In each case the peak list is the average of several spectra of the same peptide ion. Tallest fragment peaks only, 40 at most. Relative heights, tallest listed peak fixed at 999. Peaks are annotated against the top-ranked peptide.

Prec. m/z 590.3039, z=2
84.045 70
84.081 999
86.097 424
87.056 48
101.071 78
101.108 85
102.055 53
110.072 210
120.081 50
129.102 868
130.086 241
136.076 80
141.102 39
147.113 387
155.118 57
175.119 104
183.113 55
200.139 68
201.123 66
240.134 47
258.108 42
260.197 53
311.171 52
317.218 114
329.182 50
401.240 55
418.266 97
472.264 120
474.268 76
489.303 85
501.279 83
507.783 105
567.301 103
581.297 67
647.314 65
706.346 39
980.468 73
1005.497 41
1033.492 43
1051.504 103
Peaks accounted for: 147.113 -> y1; 260.197 -> y2; 317.218 -> y3; 418.266 -> y4; 489.303 -> y5; 980.468 -> y8; 1051.504 -> y9; 200.139 -> b2; 329.182 -> b3; 1033.492 -> b9; 129.102 -> y1-18; 130.086 -> y1-17; 401.240 -> y4-17; 706.346 -> y6-17; 183.113 -> b2-17; 311.171 -> b3-18; 101.108 -> a1; 1005.497 -> a9; 581.297 -> parent-18(2+); 258.108 -> internal EQ; 84.045 -> E-18 immonium; 84.081 -> K-17 immonium; 86.097 -> L/I immonium; 101.071 -> Q immonium; 102.055 -> E immonium
Hits:
- KAEQW[Trioxidation]ATGLK - almost certain
Elemental formula: C51H82N14O18; Monoisotopic mass: 1178.5932 Da; Bonds covered: 8 of 9; Protein: Outer membrane porin F (ompF, P02931); Order taken from the database: Q4-W5

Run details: This sample is of Escherichia coli origin. Fragmentation used: HCD.